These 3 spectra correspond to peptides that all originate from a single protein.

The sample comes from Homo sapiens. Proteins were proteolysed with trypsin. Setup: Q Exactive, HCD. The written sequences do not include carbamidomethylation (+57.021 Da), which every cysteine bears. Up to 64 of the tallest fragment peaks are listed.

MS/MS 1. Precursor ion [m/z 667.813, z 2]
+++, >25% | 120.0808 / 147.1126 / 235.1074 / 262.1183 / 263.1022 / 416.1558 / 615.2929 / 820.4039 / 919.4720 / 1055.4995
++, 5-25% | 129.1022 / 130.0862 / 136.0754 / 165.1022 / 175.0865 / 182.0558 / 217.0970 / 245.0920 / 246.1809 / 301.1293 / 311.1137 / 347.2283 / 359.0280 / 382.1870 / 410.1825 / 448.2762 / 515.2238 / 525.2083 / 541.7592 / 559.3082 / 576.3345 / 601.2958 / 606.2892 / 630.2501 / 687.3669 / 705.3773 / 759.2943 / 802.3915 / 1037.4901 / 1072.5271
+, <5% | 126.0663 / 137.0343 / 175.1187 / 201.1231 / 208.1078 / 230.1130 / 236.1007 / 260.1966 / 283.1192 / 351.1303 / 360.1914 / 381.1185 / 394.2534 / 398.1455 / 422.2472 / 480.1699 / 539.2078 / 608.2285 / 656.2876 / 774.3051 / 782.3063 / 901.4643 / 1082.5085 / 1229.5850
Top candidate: DFH(ox)VDEQTTVK
ID confidence: 90%
Marked peaks: 120.08 (immonium F) | 129.10 (y1-H2O) | 130.09 (y1-NH3) | 147.11 (y1) | 201.12 (int TV) | 230.11 (int QT) | 235.11 (a2) | 245.09 (b2-H2O) | 246.18 (y2) | 263.10 (b2) | 301.13 (int FH(ox)) | 347.23 (y3) | 398.15 (b3-H2O) | 416.16 (b3) | 448.28 (y4) | 515.22 (b4) | 559.31 (y5-NH3) | 576.33 (y5) | 601.30 (y10-H2O^2) | 630.25 (b5) | 687.37 (y6-H2O) | 705.38 (y6) | 759.29 (b6) | 802.39 (y7-H2O) | 820.40 (y7) | 901.46 (y8-H2O) | 919.47 (y8) | 1055.50 (y9-NH3) | 1072.53 (y9)

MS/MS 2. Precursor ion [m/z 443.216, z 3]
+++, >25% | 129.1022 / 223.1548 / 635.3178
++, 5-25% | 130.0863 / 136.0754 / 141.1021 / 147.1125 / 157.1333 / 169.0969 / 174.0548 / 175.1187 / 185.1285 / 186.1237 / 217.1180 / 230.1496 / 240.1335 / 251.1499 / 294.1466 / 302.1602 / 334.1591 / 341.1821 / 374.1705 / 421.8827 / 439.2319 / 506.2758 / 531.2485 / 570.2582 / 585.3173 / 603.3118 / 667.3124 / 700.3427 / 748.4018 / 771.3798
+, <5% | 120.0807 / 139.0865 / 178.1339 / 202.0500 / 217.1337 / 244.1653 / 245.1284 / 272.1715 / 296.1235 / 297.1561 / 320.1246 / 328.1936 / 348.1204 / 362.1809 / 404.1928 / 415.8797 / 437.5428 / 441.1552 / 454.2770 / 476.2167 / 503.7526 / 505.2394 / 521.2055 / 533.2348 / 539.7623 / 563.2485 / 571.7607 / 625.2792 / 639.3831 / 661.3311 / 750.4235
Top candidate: GKW(diox)EKPFEM(ox)K
ID confidence: 90%
Marked peaks: 120.08 (immonium F) | 129.10 (y1-H2O) | 130.09 (y1-NH3) | 147.11 (y1) | 169.10 (b2-NH3) | 186.12 (b2) | 230.15 (y2-CH4SO) | 294.15 (y2) | 302.16 (y5-CH4SO^2) | 334.16 (y5^2) | 404.19 (b3) | 421.88 (precursor-CH4SO^3) | 437.54 (precursor-NH3^3) | 505.24 (a4) | 533.23 (b4) | 539.76 (y8-CH4SO^2) | 563.25 (y8-NH3^2) | 570.26 (y4) | 571.76 (y8^2) | 603.31 (y5-CH4SO) | 661.33 (b5) | 667.31 (y5)

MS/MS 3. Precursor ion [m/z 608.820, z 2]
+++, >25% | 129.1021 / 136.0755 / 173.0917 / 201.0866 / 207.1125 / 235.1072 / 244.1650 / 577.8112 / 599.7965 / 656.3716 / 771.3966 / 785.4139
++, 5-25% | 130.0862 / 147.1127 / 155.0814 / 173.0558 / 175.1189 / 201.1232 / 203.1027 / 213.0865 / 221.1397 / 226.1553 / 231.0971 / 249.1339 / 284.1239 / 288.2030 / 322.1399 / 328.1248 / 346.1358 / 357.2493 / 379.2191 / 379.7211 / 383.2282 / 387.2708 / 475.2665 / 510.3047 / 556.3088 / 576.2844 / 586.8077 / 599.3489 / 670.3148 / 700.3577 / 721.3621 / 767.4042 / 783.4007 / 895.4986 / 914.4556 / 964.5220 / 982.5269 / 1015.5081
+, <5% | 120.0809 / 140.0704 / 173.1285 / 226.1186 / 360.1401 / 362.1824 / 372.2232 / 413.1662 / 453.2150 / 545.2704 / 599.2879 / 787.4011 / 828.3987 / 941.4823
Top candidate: YASSANLH(ox)LPK
ID confidence: 90%
Marked peaks: 129.10 (y1-H2O) | 130.09 (y1-NH3) | 136.08 (immonium Y) | 147.11 (y1) | 207.11 (a2) | 226.16 (y2-H2O) | 235.11 (b2) | 244.17 (y2) | 322.14 (b3) | 357.25 (y3) | 510.30 (y4) | 895.50 (y8) | 964.52 (y9-H2O) | 982.53 (y9)

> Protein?
Alpha-1-antiproteinase (SERPINA1, P34955, Bos taurus).

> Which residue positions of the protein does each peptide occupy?
GKWEKPFEMK (214-223), DFHVDEQTTVK (229-239), YASSANLHLPK (302-312).

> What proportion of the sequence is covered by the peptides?
32 out of 416 residues (8%).